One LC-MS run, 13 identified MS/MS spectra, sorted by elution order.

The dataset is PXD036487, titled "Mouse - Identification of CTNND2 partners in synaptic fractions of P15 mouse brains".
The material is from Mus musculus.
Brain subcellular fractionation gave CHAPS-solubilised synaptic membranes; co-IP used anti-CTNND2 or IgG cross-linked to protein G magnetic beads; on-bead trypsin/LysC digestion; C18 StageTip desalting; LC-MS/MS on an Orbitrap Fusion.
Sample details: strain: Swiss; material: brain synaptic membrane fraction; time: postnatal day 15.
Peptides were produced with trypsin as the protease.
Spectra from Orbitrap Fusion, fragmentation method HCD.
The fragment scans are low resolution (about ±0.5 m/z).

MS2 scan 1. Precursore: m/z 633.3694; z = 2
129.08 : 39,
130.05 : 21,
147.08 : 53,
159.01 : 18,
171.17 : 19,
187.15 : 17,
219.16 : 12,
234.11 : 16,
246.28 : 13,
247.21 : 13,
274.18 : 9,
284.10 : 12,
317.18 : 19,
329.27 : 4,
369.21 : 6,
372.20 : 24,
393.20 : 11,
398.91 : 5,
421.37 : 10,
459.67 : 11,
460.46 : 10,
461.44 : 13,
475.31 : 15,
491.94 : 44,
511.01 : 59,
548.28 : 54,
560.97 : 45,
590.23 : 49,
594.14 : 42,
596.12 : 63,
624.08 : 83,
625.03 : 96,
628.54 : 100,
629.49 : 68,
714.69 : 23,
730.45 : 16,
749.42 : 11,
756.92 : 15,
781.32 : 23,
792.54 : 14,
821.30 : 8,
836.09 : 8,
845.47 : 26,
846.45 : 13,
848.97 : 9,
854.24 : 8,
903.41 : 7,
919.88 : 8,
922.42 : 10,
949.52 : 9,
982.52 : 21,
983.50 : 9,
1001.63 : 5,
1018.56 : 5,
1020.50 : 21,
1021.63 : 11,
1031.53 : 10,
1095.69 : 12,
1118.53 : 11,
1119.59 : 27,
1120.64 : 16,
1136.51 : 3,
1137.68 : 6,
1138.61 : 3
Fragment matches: 147.08 y1 | 246.28 y2 | 317.18 y3 | 730.45 y7 | 845.47 y8 | 982.52 y9 | 491.94 y9^2+ | 1095.69 y10 | 548.28 y10^2+ | 171.17 b2 | 284.10 b3 | 421.37 b4 | 749.42 b7 | 949.52 b9 | 475.31 b9^2+ | 1020.50 b10 | 511.01 b10^2+ | 1119.59 b11 | 129.08 y1-18 | 393.20 a4 | 624.08 precursor-18^2+ | 846.45 y8 13C | 983.50 y9 13C | 1021.63 b10 13C | 1120.64 b11 13C
Rank 1: AVLHDGRTVAVK
Match confidence: high

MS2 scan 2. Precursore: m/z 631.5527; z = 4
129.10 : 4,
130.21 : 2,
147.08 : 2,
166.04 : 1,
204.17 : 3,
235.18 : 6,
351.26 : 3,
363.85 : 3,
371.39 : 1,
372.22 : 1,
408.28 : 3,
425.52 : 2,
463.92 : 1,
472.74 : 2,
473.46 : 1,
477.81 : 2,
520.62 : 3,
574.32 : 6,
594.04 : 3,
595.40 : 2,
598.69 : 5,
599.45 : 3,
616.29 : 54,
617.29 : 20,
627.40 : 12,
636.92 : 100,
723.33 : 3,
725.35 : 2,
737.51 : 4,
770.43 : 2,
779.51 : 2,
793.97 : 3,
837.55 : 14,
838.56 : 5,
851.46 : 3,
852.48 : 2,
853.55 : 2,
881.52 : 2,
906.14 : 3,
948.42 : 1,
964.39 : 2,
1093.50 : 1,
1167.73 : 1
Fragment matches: 147.08 y1 | 204.17 y2 | 351.26 y3 | 723.33 y6 | 851.46 y7 | 964.39 y8 | 1093.50 y9 | 737.51 y12^2+ | 793.97 y13^2+ | 837.55 y14^2+ | 906.14 y15^2+ | 636.92 y16^3+ | 616.29 b5 | 627.40 precursor-18^4+ | 617.29 b5 13C
Rank 1: RESQDPHSIHDKELQDQEFGK
Match confidence: high

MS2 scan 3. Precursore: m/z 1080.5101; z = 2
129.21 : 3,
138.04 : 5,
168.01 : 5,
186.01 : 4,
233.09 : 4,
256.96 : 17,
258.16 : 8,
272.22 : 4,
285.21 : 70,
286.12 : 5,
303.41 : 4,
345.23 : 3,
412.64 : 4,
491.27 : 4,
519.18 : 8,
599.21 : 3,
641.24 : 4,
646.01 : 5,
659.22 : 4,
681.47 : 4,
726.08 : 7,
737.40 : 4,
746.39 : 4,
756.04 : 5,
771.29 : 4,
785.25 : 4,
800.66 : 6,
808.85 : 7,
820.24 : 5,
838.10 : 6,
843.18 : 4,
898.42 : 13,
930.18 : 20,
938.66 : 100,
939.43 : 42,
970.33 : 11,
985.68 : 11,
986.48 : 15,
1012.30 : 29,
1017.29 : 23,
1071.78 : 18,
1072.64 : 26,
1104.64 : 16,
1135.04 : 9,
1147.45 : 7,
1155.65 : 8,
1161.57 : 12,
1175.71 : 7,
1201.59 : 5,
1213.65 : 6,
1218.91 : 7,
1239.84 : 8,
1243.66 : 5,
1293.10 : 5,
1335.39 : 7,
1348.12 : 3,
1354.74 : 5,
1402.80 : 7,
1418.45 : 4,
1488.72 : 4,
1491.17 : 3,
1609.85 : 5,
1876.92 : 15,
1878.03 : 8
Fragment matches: 303.41 y2 | 800.66 y7 | 985.68 y10 | 1155.65 y12 | 938.66 y18^2+ | 1012.30 y19^2+ | 285.21 b2 | 1104.64 b9 | 1175.71 b10 | 129.21 y1-18 | 785.25 b6-18 | 256.96 a2 | 1071.78 precursor-18^2+
Rank 1: HFPYEESDVAGGAGPQSQRK
Match confidence: fairly high

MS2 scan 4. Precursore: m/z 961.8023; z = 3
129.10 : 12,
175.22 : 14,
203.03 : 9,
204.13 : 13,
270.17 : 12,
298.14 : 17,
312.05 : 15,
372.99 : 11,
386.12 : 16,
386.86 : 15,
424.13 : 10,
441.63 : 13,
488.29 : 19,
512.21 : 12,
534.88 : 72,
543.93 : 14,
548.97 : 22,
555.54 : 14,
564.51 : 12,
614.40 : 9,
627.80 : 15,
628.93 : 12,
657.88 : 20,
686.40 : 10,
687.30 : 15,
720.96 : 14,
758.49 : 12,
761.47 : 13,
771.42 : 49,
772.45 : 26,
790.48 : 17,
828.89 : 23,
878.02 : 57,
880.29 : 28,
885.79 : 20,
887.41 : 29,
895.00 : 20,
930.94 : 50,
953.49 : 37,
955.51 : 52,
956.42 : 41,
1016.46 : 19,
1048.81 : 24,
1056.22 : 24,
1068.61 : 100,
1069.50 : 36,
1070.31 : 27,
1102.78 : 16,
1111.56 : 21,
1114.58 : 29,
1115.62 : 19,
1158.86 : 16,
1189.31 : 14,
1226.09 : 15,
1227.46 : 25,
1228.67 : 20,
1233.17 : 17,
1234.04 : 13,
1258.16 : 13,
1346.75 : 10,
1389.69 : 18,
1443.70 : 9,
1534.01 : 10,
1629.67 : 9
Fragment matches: 175.22 y1 | 488.29 y4 | 771.42 y7 | 1068.61 y10 | 534.88 y10^2+ | 627.80 y12^2+ | 720.96 y14^2+ | 828.89 y16^2+ | 885.79 y17^2+ | 512.21 b4 | 686.40 b6 | 1114.58 b10 | 1227.46 b11 | 614.40 b11^2+ | 657.88 b12^2+ | 1443.70 b13 | 1629.67 b15 | 880.29 b25^3+ | 953.49 y9-18 | 772.45 y7 13C | 1069.50 y10 13C | 1115.62 b10 13C
Rank 1: NRIQSSPMTVISEGEGEPAEPADNKAR
Match confidence: fairly high

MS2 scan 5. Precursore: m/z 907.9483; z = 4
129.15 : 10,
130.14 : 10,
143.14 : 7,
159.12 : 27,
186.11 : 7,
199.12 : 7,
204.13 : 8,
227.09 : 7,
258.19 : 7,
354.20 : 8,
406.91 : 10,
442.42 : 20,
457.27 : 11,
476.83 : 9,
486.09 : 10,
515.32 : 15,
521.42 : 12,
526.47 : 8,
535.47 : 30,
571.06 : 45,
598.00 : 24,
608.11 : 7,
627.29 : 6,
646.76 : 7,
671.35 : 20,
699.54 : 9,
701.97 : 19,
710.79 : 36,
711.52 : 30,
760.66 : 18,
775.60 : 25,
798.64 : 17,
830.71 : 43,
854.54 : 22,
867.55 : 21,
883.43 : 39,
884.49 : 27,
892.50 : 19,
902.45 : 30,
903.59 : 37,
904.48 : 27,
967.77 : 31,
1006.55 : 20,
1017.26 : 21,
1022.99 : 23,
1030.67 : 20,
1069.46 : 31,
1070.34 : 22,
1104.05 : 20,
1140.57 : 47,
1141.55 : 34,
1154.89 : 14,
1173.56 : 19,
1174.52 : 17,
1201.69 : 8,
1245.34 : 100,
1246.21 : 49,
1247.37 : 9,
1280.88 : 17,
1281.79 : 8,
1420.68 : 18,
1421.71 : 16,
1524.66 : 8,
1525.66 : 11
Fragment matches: 671.35 y6 | 598.00 y12^2+ | 1420.68 y14 | 710.79 y14^2+ | 760.66 y15^2+ | 867.55 y17^2+ | 967.77 y19^2+ | 1017.26 y20^2+ | 1245.34 y24^2+ | 830.71 y24^3+ | 1280.88 y25^2+ | 699.54 b7 | 406.91 b8^2+ | 883.43 b9 | 442.42 b9^2+ | 1069.46 b10 | 535.47 b10^2+ | 1140.57 b11 | 571.06 b11^2+ | 129.15 a1 | 159.12 Imm-W | 884.49 b9 13C | 1070.34 b10 13C | 1141.55 b11 13C | 1421.71 y14 13C
Rank 1: RHSSSGSLAWAPDDEVEADVVPEPVAGAQPAAEKR
Match confidence: fairly high

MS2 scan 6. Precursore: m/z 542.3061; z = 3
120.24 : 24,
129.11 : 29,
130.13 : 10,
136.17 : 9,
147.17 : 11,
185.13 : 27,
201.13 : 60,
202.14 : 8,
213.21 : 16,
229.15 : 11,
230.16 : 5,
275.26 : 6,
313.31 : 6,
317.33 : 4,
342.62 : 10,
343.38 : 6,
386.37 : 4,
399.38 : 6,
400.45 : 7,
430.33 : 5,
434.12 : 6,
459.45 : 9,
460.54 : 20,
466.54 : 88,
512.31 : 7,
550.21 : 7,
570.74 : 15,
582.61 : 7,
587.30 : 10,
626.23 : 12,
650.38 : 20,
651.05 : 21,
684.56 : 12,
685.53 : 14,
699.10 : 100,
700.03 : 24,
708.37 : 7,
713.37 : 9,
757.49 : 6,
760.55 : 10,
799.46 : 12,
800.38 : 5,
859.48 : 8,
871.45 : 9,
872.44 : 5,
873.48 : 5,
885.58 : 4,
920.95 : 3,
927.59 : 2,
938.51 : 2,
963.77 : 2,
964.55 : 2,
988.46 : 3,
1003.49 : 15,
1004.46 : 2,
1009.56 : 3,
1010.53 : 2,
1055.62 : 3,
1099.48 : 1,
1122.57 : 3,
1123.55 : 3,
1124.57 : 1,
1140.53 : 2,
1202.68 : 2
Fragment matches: 147.17 y1 | 275.26 y2 | 459.45 y4 | 684.56 y6 | 386.37 y7^2+ | 885.58 y8 | 1055.62 y10 | 1202.68 y11 | 650.38 y12^2+ | 699.10 y13^2+ | 466.54 y13^3+ | 229.15 b2 | 201.13 a2 | 120.24 Imm-F
Rank 1: DLPPFGINSPQALKK
Match confidence: high

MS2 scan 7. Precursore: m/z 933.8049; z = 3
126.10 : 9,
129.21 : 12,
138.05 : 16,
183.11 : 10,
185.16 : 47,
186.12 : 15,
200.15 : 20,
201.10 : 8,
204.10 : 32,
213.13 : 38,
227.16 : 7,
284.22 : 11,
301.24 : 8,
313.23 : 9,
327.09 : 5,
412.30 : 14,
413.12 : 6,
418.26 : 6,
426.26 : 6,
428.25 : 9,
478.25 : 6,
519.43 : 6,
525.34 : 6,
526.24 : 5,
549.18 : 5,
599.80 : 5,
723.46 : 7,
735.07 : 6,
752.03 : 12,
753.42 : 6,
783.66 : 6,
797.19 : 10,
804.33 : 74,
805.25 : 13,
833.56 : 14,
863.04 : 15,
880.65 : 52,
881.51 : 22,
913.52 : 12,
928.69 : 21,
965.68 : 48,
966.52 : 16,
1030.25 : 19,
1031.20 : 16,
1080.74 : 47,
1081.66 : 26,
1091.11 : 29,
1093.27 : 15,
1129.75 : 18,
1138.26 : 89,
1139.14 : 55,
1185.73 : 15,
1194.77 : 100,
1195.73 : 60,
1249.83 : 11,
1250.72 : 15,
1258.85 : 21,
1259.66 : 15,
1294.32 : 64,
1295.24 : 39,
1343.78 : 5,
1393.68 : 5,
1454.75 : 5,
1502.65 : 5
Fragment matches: 204.10 y3^2+ | 478.25 y4 | 1502.65 y13 | 752.03 y13^2+ | 880.65 y16^2+ | 965.68 y18^2+ | 1030.25 y19^2+ | 1080.74 y20^2+ | 1138.26 y21^2+ | 1194.77 y22^2+ | 1258.85 y23^2+ | 1294.32 y24^2+ | 1343.78 y25^2+ | 213.13 b2 | 284.22 b3 | 412.30 b4 | 525.34 b5 | 129.21 y1-18 | 1185.73 y22-18^2+ | 1249.83 y23-18^2+ | 185.16 a2
Rank 1: LVAQLDTEGIGSLGPGYEDRHIAMEK
Match confidence: high

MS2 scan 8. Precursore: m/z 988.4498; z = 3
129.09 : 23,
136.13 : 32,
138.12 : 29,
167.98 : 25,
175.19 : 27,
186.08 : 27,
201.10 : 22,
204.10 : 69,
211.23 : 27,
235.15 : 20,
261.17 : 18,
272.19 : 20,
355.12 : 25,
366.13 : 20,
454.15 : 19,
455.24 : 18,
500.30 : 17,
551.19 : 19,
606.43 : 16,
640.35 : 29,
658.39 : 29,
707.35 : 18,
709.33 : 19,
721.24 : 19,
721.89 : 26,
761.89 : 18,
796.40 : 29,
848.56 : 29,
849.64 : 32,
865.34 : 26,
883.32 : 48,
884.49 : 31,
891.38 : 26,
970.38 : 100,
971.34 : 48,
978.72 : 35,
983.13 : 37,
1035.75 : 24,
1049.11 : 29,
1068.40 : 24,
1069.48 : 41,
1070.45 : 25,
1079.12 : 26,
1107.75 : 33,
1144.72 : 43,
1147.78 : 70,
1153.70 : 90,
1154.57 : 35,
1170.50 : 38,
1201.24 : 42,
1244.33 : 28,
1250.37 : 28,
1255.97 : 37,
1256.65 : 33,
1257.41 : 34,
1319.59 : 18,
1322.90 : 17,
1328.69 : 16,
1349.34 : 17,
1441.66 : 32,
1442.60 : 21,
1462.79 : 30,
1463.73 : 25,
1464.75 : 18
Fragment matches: 175.19 y1 | 709.33 y6 | 355.12 y6^2+ | 796.40 y7 | 883.32 y8 | 970.38 y9 | 1069.48 y10 | 1170.50 y11 | 1257.41 y12 | 1441.66 y14 | 721.24 y14^2+ | 1153.70 y23^2+ | 658.39 b6 | 761.89 b15^2+ | 865.34 y8-18 | 640.35 b6-18 | 136.13 Imm-Y | 884.49 y8 13C | 971.34 y9 13C | 1070.45 y10 13C | 1442.60 y14 13C
Rank 1: WSLASLPSSGYGTNTPSSTVSSSCSSQER
Match confidence: fairly high

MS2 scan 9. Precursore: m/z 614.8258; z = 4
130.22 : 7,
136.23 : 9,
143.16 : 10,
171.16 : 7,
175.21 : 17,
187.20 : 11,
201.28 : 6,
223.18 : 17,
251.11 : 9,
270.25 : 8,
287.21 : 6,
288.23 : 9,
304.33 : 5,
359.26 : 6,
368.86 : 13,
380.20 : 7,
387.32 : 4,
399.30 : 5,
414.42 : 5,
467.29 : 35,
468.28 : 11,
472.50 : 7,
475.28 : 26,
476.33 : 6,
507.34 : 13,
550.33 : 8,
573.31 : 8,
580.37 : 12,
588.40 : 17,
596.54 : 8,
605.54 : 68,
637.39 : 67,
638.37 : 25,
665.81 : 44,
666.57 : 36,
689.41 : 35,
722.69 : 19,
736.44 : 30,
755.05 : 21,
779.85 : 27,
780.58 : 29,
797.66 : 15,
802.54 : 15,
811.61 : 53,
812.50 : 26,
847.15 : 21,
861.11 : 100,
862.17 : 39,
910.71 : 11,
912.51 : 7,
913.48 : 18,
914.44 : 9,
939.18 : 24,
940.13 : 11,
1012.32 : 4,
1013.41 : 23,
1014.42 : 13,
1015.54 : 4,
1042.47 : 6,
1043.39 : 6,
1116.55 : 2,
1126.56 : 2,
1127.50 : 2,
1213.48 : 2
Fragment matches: 175.21 y1 | 304.33 y2 | 467.29 y3 | 580.37 y4 | 637.39 y5 | 736.44 y6 | 368.86 y6^2+ | 665.81 y11^2+ | 722.69 y12^2+ | 779.85 y13^2+ | 414.42 b8^2+ | 1013.41 b10 | 507.34 b10^2+ | 1126.56 b11 | 755.05 b14^2+ | 811.61 b15^2+ | 861.11 b16^2+ | 910.71 b17^2+ | 939.18 b18^2+ | 287.21 y2-17 | 802.54 b15-18^2+ | 136.23 Imm-Y | 468.28 y3 13C | 1014.42 b10 13C | 1127.50 b11 13C
Rank 1: NLRGVDDGADIPRELVVGIYER
Match confidence: high

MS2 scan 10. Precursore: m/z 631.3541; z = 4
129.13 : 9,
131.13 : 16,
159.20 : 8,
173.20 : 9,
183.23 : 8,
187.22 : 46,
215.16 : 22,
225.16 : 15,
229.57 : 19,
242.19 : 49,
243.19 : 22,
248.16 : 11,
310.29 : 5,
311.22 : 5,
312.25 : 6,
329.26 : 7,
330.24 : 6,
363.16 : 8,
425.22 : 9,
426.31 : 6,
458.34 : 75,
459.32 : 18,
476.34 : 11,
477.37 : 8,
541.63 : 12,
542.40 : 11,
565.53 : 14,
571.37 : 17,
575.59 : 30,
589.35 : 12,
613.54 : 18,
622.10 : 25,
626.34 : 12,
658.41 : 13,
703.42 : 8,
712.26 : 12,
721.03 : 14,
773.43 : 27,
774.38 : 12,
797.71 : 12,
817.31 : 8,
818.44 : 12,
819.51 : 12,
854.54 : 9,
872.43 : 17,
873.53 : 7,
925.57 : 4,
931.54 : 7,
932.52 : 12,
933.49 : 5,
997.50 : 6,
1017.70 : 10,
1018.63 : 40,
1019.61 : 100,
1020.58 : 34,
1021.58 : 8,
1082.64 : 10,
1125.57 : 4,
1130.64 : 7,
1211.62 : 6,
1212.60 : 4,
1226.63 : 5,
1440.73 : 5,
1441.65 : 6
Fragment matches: 458.34 y4 | 229.57 y4^2+ | 571.37 y5 | 658.41 y6 | 773.43 y7 | 872.43 y8 | 1082.64 y10 | 703.42 y20^3+ | 215.16 b2 | 1211.62 b12 | 1440.73 b14 | 721.03 b14^2+ | 187.22 a2 | 854.54 b9-17 or y8-18 | 459.32 y4 13C | 774.38 y7 13C | 873.53 y8 13C | 1212.60 b12 13C | 1441.65 b14 13C
Rank 1: TISLGAGDRQVIQTPLVDSLPVSR
Match confidence: fairly high

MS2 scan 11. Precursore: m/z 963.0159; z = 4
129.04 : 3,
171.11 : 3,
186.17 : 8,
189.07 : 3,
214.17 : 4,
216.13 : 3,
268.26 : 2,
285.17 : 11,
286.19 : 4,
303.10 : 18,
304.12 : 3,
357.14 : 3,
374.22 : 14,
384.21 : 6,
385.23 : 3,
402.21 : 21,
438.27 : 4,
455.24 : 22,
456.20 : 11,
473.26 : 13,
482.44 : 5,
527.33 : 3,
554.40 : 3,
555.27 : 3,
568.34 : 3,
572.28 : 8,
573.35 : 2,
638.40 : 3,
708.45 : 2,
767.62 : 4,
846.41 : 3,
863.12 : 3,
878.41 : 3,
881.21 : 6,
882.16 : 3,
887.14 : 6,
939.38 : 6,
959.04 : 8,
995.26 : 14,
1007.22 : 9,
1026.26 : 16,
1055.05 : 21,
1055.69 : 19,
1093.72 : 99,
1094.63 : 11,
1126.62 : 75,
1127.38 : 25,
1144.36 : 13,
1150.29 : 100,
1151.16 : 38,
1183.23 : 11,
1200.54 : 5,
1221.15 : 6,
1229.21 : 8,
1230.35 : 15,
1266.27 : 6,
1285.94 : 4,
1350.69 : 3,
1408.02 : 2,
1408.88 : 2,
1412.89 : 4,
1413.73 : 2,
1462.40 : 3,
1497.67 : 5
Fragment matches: 455.24 y4 | 568.34 y5 | 482.44 y9^2+ | 846.41 y16^2+ | 995.26 y19^2+ | 1229.21 y24^2+ | 1285.94 y25^2+ | 1408.02 y27^2+ | 1007.22 y29^3+ | 1026.26 y30^3+ | 1055.05 y31^3+ | 1093.72 y32^3+ | 1126.62 y33^3+ | 1183.23 y35^3+ | 189.07 b2 | 303.10 b3 | 402.21 b4 | 473.26 b5 | 572.28 b6 | 129.04 y1-18 | 438.27 y4-17 | 171.11 b2-18 | 555.27 b6-17 | 374.22 a4 | 285.17 b3-18 or y5^2+ | 573.35 b6 13C
Rank 1: STNVAVDSGGFDELGGLLKPTVASQNQSLPVAKLPPNK
Match confidence: high

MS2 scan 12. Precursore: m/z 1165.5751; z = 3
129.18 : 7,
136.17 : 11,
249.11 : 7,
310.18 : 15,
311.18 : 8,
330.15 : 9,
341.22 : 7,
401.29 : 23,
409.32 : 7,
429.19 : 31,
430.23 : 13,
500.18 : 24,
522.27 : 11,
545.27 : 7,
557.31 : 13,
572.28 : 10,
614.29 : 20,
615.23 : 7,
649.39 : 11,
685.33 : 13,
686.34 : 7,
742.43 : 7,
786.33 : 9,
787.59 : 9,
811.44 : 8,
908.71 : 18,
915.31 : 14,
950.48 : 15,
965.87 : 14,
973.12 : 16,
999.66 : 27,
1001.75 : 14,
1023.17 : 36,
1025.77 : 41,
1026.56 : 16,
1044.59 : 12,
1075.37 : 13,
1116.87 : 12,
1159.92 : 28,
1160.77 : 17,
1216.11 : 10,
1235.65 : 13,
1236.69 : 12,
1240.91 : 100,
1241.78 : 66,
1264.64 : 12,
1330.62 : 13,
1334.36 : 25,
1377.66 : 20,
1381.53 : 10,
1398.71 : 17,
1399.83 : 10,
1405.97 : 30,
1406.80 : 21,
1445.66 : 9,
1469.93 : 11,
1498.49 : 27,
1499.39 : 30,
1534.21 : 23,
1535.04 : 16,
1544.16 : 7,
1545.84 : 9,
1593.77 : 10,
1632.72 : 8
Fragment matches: 310.18 y2 | 409.32 y3 | 572.28 y4 | 1264.64 y10 | 1025.77 y17^2+ | 1075.37 y18^2+ | 1240.91 y21^2+ | 1377.66 y24^2+ | 1405.97 y25^2+ | 1469.93 y27^2+ | 1498.49 y28^2+ | 1534.21 y29^2+ | 1023.17 y29^3+ | 330.15 b3 | 429.19 b4 | 500.18 b5 | 557.31 b6 | 614.29 b7 | 685.33 b8 | 742.43 b9 | 1445.66 b16 | 965.87 b20^2+ | 1216.11 b25^2+ | 1330.62 b27^2+ | 1544.16 b30^2+ | 1593.77 b31^2+ | 1116.87 b32^3+ | 129.18 y1-18 | 811.44 b10-18 | 401.29 a4 | 908.71 y15^2+ or b19^2+ | 1159.92 precursor-18^3+ | 136.17 Imm-Y | 615.23 b7 13C | 686.34 b8 13C
Rank 1: (pyro)-QAFVAGGAGSGEPPHVPHHISDVLSDITYYVYK
Match confidence: high

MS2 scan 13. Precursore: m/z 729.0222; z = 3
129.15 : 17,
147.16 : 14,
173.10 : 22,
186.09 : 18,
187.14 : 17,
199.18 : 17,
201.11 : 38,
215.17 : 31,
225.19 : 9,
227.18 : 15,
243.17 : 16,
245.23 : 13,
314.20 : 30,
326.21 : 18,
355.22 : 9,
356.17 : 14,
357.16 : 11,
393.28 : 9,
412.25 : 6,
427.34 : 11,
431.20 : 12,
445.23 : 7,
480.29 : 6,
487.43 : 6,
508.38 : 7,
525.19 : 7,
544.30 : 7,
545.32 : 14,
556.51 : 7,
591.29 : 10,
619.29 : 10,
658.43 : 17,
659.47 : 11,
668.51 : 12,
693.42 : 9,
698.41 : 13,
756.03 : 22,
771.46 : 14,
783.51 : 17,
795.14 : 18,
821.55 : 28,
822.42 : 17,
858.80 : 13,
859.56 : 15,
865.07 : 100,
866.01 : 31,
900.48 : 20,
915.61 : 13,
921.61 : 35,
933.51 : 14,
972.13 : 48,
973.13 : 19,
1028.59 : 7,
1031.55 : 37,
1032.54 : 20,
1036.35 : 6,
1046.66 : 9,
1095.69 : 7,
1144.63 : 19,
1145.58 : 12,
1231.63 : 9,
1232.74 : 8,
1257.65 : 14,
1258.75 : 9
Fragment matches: 147.16 y1 | 698.41 y11^2+ | 756.03 y12^2+ | 821.55 y13^2+ | 865.07 y14^2+ | 921.61 y15^2+ | 972.13 y16^2+ | 1028.59 y17^2+ | 243.17 b2 | 544.30 b5 | 129.15 y1-18 | 225.19 b2-18 | 326.21 b3-18 | 215.17 a2
Rank 1: ELTLSMDELEENFRSMLK
Match confidence: high